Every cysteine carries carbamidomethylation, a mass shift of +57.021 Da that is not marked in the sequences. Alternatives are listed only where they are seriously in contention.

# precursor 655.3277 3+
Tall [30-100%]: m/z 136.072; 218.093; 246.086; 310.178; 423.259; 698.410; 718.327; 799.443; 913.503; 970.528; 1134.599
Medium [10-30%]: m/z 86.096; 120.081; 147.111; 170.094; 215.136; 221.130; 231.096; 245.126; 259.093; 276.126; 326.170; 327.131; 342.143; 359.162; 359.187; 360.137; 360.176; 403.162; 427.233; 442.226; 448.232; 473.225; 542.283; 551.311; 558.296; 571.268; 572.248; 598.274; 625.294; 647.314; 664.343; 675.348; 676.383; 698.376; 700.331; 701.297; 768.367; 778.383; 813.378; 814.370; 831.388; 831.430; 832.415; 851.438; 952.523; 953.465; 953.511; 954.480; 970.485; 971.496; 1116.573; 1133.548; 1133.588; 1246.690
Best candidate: NMLTEELYGNTFQLYK
Posterior probability: 0.99
Next best: none in contention
Modified residues: none; Molecular formula: C89H134N20O28S; Theoretical neutral mass: 1962.9397 Da; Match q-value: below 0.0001
Ions assigned:
136.072 immonium Y
310.178 y2
423.259 y3
799.443 y6
218.093 a2
246.086 b2
86.096 immonium L/I
814.370 b7-NH3
572.248 b5-NH3
1133.548 y9
360.137 internal-TEE
970.485 y8
448.232 y7-H2O 2+
698.376 y5
551.311 y4
120.081 immonium F
831.388 b7
813.378 b7-H2O
851.438 y14-NH3 2+
342.143 b3-NH3
147.111 y1
953.465 y8-NH3

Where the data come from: Species: Homo sapiens. The sample: strain: 414C2 induced pluripotent stem cell line; material: cells. Proteins were proteolysed with trypsin. Spectra from TripleTOF 5600.